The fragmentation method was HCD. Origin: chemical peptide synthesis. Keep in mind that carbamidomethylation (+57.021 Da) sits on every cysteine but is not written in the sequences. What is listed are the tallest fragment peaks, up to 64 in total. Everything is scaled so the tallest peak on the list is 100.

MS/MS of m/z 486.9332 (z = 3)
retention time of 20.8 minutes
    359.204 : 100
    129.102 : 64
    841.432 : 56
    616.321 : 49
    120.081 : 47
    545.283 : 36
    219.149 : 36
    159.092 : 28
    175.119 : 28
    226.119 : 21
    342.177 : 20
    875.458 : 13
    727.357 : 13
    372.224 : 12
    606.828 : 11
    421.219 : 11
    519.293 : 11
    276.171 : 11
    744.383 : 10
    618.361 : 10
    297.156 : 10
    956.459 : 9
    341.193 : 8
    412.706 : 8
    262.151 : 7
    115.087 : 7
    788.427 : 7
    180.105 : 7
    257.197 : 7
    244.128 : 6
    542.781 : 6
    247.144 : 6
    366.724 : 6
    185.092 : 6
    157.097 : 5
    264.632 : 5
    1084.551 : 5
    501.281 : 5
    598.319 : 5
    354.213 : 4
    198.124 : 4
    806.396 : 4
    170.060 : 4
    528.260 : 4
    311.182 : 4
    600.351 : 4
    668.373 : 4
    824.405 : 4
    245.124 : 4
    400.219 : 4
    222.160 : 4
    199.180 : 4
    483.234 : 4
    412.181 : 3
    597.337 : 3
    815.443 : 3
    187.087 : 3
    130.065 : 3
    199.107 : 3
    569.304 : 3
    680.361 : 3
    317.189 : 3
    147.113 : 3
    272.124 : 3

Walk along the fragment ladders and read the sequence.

With m/z 486.9332 and charge 3+, the precursor has a neutral mass of 1457.778 Da.

The y ladder begins at 19.018 (water plus a proton) and is read from the C-terminus:
y1 175.119: +156.101 = R
y2 262.151: +87.032 = S
y3 359.204: +97.053 = P
y4 545.283: +186.079 = W
y5 616.321: +71.038 = A
y6 744.383: +128.062 = Q
y7 841.432: +97.049 = P
y8 956.459: +115.027 = D
y9 1084.551: +128.092 = K
From the end of the y ladder to the whole peptide (MH+): 374.23 = an unassigned stretch

b-ion series, N-terminus onward, starting at 1.007 (a proton):
b2 247.144: +246.137 = a gap (could be F + V, in either order)
b? 618.361: +371.217 = an unassigned stretch

Given the precursor mass, the b ion at 247.144 and the y ion at 1084.551 break bonds that are 128.10 apart: K

Putting the steps together: {246.137}KKDPQAWPSR. This is not a full sequence.

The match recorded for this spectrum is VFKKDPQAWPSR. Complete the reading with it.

VF accounts for the 246.137 gap (calc. 246.137).
Whole peptide: calculated 1457.778 Da, measured 1457.778.

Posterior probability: 99%
Labelled peaks: 359.204 [y3] | 841.432 [y7] | 616.321 [y5] | 120.081 [imm(F)] | 545.283 [y4] | 219.149 [a2] | 159.092 [imm(W)] | 175.119 [y1] | 226.119 [internal-PQ] | 342.177 [y3-NH3] | 727.357 [y6-NH3] | 372.224 [internal-KKD] | 606.828 [y10++] | 421.219 [y7++] | 519.293 [internal-FKKD] | 276.171 [internal-FK] | 744.383 [y6] | 618.361 [b5] | 297.156 [internal-PQA] | 956.459 [y8] | 341.193 [y3-H2O] | 412.706 [y7-NH3++] | 262.151 [y2] | 180.105 [y3++] | 257.197 [internal-KK] | 244.128 [internal-KD] | 542.781 [y9++] | 247.144 [b2] | 185.092 [internal-PS] | 157.097 [internal-PS-CO] | 264.632 [y4-NH3++] | 1084.551 [y9] | 198.124 [internal-PQ-CO] | 528.260 [y4-NH3] | 600.351 [b5-H2O] | 824.405 [y7-NH3] | 245.124 [y2-NH3] | 483.234 [internal-PQAW] | 412.181 [internal-DPQA] | 680.361 [y11++]